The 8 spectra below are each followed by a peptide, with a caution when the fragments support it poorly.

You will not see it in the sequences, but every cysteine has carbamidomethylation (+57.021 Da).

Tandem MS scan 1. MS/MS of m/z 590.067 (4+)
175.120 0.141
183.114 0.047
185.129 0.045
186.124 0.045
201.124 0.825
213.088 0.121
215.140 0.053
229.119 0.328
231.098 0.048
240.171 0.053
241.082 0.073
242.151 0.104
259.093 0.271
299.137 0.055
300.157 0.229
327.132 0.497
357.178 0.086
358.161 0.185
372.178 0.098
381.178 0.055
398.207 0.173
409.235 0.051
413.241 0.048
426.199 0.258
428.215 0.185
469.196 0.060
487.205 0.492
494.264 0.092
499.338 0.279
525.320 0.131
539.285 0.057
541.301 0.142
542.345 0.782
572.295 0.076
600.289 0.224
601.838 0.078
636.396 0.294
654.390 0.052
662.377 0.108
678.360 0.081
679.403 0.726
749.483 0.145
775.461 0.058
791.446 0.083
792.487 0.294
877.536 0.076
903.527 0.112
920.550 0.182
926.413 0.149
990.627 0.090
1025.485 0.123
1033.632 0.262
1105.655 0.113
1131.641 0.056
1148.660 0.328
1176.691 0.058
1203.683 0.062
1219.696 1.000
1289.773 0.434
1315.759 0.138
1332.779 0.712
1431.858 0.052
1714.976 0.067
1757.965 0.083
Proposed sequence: DLEEIPDNVIADLQIHPVK[+43.0058]R, 0.90
Order not shown by the fragments: D1-L2, P6-N8, P17-K19
Peak identities: [(175.120, "y1"), (542.345, "y4"), (679.403, "y5"), (792.487, "y6"), (920.550, "y7"), (1033.632, "y8"), (1148.660, "y9"), (1219.696, "y10"), (1332.779, "y11"), (1431.858, "y12"), (1757.965, "y15"), (229.119, "b2"), (358.161, "b3"), (487.205, "b4"), (600.289, "b5"), (926.413, "b8"), (1025.485, "b9"), (525.320, "y4-17"), (662.377, "y5-17"), (775.461, "y6-17"), (903.527, "y7-17"), (1131.641, "y9-17"), (601.838, "y10-17^2"), (1315.759, "y11-17"), (469.196, "b4-18"), (201.124, "a2"), (572.295, "a5"), (185.129, "IA internal"), (213.088, "PD internal"), (231.098, "EE-28 internal"), (241.082, "EE-18 internal"), (242.151, "LQ internal"), (259.093, "EE internal"), (300.157, "IAD internal"), (327.132, "PDN internal"), (357.178, "DLQ internal"), (372.178, "LEE internal"), (413.241, "IADL internal"), (426.199, "PDNV internal"), (428.215, "ADLQ internal"), (539.285, "PDNVI internal")]

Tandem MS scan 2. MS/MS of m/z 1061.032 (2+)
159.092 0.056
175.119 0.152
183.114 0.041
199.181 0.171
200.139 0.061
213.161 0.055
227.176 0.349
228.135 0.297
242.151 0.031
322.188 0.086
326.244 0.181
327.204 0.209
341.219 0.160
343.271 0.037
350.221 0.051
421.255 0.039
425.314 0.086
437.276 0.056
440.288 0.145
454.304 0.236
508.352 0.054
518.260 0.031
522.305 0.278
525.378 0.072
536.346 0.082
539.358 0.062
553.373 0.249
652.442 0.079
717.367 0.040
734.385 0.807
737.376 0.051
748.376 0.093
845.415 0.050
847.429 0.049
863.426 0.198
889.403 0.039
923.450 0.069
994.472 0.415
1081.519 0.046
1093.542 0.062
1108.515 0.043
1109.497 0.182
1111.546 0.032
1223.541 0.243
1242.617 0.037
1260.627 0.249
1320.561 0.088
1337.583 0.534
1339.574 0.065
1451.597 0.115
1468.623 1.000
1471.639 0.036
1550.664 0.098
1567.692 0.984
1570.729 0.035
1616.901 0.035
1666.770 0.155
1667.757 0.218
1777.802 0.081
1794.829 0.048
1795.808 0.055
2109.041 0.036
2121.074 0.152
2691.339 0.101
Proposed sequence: LLVQVVMNNDMEPDTVFR isolated at M+1, 0.99
Protein: tRNA-modifying protein YgfZ (ygfZ, A0A7H8UE68) | Protein's organism: Enterobacter cloacae | Order not shown by the fragments: P13-D14
Peak identities: [(175.119, "y1"), (322.188, "y2"), (421.255, "y3"), (522.305, "y4"), (734.385, "y6"), (863.426, "y7"), (994.472, "y8"), (1109.497, "y9"), (1223.541, "y10"), (1337.583, "y11"), (1468.623, "y12"), (1567.692, "y13"), (1666.770, "y14"), (1794.829, "y15"), (227.176, "b2"), (326.244, "b3"), (454.304, "b4"), (553.373, "b5"), (652.442, "b6"), (845.415, "y7-18"), (1320.561, "y11-17"), (1451.597, "y12-17"), (1550.664, "y13-17"), (1777.802, "y15-17"), (889.403, "y15-17^2"), (437.276, "b4-17"), (536.346, "b5-17"), (199.181, "a2"), (525.378, "a5"), (200.139, "VQ-28 internal"), (213.161, "LV internal"), (228.135, "VQ internal"), (327.204, "VQV internal"), (341.219, "LVQ internal"), (440.288, "LVQV internal")]

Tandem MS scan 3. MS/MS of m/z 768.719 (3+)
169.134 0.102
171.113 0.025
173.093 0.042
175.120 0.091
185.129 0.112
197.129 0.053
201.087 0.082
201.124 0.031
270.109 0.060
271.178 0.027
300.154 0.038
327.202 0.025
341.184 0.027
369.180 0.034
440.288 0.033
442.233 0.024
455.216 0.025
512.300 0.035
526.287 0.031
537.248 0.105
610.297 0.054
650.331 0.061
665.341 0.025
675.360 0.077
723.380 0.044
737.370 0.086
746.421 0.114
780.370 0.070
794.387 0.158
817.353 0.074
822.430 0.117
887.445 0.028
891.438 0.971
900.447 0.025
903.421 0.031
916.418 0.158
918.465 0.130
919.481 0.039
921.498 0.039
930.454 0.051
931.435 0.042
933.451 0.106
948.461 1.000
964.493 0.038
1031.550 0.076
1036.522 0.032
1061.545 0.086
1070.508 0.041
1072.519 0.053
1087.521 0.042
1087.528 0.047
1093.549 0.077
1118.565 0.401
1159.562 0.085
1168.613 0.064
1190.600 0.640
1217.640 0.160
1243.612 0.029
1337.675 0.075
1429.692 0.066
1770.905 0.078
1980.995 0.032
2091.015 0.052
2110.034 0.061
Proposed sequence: unidentified

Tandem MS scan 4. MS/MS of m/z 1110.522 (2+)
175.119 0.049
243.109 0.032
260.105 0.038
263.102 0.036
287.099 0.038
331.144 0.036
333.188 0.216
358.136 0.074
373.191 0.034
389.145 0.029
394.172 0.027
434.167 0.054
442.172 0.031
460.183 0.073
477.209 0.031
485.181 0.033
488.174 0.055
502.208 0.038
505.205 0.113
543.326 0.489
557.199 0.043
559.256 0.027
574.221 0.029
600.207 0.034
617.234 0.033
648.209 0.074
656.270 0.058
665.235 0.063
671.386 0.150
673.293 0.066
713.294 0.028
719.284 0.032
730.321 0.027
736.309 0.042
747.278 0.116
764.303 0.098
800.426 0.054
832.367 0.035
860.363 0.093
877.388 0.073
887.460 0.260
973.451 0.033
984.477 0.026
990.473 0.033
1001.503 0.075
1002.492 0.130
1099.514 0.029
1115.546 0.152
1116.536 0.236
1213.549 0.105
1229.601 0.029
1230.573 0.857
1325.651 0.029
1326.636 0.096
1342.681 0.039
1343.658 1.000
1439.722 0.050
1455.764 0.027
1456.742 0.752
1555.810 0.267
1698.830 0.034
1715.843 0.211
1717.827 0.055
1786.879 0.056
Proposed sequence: FDGNACVILNN[+0.9840]NSEQPIGTR, 0.45 / FDGNACVILNNN[+0.9840]SEQPIGTR, 0.35 / FDGNACVILN[+0.9840]NNSEQPIGTR, 0.20
Localization is not certain.
Protein: Large ribosomal subunit protein uL14 (rplN, A0A094XHP3) | Protein's organism: Enterobacter cloacae
Peak identities, assuming the first: [(175.119, "y1"), (333.188, "y3"), (543.326, "y5"), (671.386, "y6"), (800.426, "y7"), (887.460, "y8"), (1001.503, "y9"), (1116.536, "y10"), (1230.573, "y11"), (1343.658, "y12"), (1456.742, "y13"), (1555.810, "y14"), (1715.843, "y15"), (1786.879, "y16"), (263.102, "b2"), (434.167, "b4"), (505.205, "b5"), (665.235, "b6"), (764.303, "b7"), (877.388, "b8"), (990.473, "b9"), (984.477, "y9-17"), (1213.549, "y11-17"), (1325.651, "y12-18"), (1326.636, "y12-17"), (1439.722, "y13-17"), (488.174, "b5-17"), (648.209, "b6-17"), (747.278, "b7-17"), (860.363, "b8-17"), (973.451, "b9-17"), (477.209, "a5"), (736.309, "a7"), (243.109, "GNA internal"), (260.105, "CV internal"), (287.099, "DGN internal"), (331.144, "ACV internal"), (358.136, "DGNA internal"), (373.191, "CVI internal")]

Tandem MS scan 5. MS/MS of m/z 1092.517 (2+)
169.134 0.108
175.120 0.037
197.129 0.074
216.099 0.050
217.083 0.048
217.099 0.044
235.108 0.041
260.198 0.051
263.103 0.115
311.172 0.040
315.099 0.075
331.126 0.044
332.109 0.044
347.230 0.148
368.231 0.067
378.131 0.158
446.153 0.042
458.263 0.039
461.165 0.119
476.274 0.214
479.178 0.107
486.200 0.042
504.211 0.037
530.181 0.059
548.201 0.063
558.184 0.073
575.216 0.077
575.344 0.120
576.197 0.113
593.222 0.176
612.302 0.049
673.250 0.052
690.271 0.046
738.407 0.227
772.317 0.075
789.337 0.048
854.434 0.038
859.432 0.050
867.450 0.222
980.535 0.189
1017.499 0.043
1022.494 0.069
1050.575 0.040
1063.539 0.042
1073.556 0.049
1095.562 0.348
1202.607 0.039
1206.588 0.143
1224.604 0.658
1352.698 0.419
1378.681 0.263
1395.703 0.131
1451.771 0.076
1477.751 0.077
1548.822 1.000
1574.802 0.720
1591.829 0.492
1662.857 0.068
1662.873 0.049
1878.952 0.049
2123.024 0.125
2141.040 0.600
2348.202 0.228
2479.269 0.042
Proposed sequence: FDDTNPVK[+43.0058]EDIEYVESIK, 0.90
Order not shown by the fragments: F1-D2, I17-K18
Peak identities: [(260.198, "y2"), (347.230, "y3"), (476.274, "y4"), (575.344, "y5"), (738.407, "y6"), (867.450, "y7"), (980.535, "y8"), (1095.562, "y9"), (1224.604, "y10"), (1395.703, "y11"), (1591.829, "y13"), (263.103, "b2"), (378.131, "b3"), (479.178, "b4"), (593.222, "b5"), (690.271, "b6"), (789.337, "b7"), (458.263, "y4-18"), (1206.588, "y10-18"), (1378.681, "y11-17"), (1477.751, "y12-17"), (1574.802, "y13-17"), (461.165, "b4-18"), (575.216, "b5-18"), (576.197, "b5-17"), (673.250, "b6-17"), (772.317, "b7-17"), (235.108, "a2"), (169.134, "PV-28 internal"), (197.129, "PV internal"), (216.099, "TN internal"), (217.083, "DT internal"), (311.172, "NPV internal"), (331.126, "DTN internal"), (332.109, "DDT internal"), (368.231, "PVK[+43.0058] internal"), (446.153, "DDTN internal"), (612.302, "PVK[+43.0058]ED internal")]

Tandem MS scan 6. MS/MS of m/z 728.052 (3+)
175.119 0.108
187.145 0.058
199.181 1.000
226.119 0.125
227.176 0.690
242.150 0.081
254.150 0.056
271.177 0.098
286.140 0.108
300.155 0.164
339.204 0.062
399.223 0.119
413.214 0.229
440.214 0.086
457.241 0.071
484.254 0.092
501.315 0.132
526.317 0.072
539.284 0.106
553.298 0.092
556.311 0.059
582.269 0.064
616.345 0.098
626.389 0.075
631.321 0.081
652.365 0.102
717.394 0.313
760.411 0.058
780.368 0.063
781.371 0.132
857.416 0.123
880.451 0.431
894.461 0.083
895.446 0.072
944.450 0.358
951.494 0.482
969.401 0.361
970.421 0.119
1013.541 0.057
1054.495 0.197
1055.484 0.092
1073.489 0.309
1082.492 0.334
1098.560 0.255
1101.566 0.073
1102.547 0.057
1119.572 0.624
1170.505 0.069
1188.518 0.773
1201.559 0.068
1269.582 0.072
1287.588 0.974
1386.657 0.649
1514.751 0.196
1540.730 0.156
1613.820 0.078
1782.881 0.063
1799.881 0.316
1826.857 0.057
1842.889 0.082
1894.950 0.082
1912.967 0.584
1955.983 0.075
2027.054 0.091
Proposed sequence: unassigned

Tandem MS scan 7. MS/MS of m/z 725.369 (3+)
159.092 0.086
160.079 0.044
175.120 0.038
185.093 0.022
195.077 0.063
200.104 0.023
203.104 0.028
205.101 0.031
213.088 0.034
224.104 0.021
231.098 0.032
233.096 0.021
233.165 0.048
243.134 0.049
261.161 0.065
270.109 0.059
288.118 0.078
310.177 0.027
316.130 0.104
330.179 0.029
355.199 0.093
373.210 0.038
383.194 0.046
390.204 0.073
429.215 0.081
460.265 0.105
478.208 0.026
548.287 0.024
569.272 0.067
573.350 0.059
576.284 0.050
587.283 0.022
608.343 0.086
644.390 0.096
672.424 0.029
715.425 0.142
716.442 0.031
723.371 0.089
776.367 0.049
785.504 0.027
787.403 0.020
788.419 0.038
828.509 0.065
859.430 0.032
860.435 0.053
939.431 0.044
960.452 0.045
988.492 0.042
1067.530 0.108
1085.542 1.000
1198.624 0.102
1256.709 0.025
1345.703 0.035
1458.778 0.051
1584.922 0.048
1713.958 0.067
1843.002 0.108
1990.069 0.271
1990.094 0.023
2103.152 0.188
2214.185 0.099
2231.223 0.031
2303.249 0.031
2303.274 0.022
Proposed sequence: ETGIWELFIPGAHN[+0.9840]GQLYK, 0.99
Order not shown by the fragments: E1-T2, I4-W5, G11-A12, G15-L17, Y18-K19
Peak identities: [(310.177, "y2"), (608.343, "y5"), (723.371, "y6"), (860.435, "y7"), (988.492, "y9"), (1085.542, "y10"), (1198.624, "y11"), (1345.703, "y12"), (1458.778, "y13"), (231.098, "b2"), (288.118, "b3"), (587.283, "b5"), (213.088, "b2-18"), (270.109, "b3-18"), (383.194, "b4-18"), (569.272, "b5-18"), (203.104, "a2"), (233.165, "LF-28 internal"), (243.134, "EL internal"), (261.161, "LF internal"), (316.130, "WE internal"), (390.204, "ELF internal"), (429.215, "IWE internal"), (478.208, "PGAHN[+0.9840] internal"), (576.284, "WELF internal"), (159.092, "immonium W")]

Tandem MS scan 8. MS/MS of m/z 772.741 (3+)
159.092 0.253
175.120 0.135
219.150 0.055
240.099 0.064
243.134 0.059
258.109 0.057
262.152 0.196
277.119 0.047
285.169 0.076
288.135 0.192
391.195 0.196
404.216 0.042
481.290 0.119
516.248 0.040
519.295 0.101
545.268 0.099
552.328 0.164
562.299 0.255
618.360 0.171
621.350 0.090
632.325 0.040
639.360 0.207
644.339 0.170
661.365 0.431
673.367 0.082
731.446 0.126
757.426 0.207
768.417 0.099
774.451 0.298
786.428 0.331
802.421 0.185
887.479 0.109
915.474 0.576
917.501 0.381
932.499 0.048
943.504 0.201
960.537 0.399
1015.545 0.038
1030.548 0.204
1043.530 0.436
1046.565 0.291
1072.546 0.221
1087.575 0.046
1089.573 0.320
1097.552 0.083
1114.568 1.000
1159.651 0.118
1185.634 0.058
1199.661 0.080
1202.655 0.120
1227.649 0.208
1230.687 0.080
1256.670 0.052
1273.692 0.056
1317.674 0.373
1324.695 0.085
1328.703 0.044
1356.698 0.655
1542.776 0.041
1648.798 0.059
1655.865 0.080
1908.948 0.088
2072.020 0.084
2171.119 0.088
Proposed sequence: RQPVASFEQALEWLVK[+43.0058]ESR, 0.90
Order not shown by the fragments: R1-Q2, P3-V4
Peak identities: [(175.120, "y1"), (262.152, "y2"), (391.195, "y3"), (562.299, "y4"), (661.365, "y5"), (774.451, "y6"), (960.537, "y7"), (1089.573, "y8"), (1202.655, "y9"), (1273.692, "y10"), (285.169, "b2"), (481.290, "b4"), (552.328, "b5"), (639.360, "b6"), (786.428, "b7"), (915.474, "b8"), (1043.530, "b9"), (1114.568, "b10"), (1227.649, "b11"), (1356.698, "b12"), (1542.776, "b13"), (1655.865, "b14"), (545.268, "y4-17"), (644.339, "y5-17"), (757.426, "y6-17"), (943.504, "y7-17"), (1072.546, "y8-17"), (1185.634, "y9-17"), (1256.670, "y10-17"), (621.350, "b6-18"), (768.417, "b7-18"), (887.479, "a8"), (1199.661, "a11"), (1328.703, "a12"), (240.099, "EQ-18 internal"), (243.134, "LE internal"), (258.109, "EQ internal"), (277.119, "FE internal"), (159.092, "immonium W")]

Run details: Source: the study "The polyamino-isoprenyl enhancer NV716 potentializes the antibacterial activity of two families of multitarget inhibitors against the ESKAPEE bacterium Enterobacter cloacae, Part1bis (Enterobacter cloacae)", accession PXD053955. The sample derives from Enterobacter cloacae. Enzymatic digestion was performed using trypsin. What were the spectra measured on? Q Exactive Plus. The software merged each recognised isotope cluster into one peak at charge 1.